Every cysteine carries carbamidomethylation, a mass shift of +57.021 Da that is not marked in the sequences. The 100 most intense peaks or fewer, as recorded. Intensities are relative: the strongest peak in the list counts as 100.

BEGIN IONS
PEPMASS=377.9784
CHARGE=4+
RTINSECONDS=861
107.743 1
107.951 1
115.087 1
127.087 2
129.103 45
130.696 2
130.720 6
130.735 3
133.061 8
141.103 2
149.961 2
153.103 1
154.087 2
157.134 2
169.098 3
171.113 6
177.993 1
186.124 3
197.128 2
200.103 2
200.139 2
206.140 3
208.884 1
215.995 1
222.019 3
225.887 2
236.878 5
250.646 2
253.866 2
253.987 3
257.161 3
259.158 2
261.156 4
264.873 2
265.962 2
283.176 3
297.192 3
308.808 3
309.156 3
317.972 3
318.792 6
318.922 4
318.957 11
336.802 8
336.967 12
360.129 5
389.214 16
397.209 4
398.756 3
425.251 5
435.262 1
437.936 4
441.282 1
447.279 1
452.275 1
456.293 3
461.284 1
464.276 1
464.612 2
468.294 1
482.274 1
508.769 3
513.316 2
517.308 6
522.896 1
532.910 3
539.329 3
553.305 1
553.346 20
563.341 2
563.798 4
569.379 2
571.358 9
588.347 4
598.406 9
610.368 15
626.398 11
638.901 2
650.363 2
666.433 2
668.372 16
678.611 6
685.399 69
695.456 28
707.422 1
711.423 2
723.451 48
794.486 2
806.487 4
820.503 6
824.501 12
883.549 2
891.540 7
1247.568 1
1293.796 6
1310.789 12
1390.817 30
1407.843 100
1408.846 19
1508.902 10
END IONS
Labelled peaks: y1 +N (133.061), y2 +K (261.156), y4 +GA (389.214), y5 +K (517.308), y5++ (259.158), y6 +A (588.347), y7 +P (685.399), y9++ +AI (435.262), y12++ +KGA (563.341), y14 +GK (1310.789), y15 +P (1407.843), b9 (824.501), b10++ +P (461.284), y5-NH3++ (250.646), y7-NH3 (668.372), y15-NH3 (1390.817), b9-H2O (806.487), b10-H2O++ (452.275), a2 (171.113), int. PA-CO (141.103), int. PA (169.098), int. GK (186.124), int. GAA (200.103), int. AK (200.139), int. KGA (257.161), int. PGK (283.176), int. PAK (297.192), int. PAKGA (425.251), int. PGKKG (468.294), int. PGKKGA (539.329), int. PAKGAK (553.346), y15 13C (1408.846)
Best hit: TPGKKGAAIPAKGAKN, almost certain
PTMs: none | Calculated mass: 1507.8835 Da | Protein's organism: Homo sapiens | Neutral mass: 1507.884 Da | Residues the ladder does not order: G3-K4, K5-A7, A8-I9, G13-A14

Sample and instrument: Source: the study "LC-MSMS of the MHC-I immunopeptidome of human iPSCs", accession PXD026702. The sample material stems from Homo sapiens. Experimental condition: strain: Fibro-iPSC; material: cells; treatment: untreated; extract: MHC class I immunoprecipitation (W6/32). The samples were not digested with a protease. Instrument of acquisition: Q Exactive HF.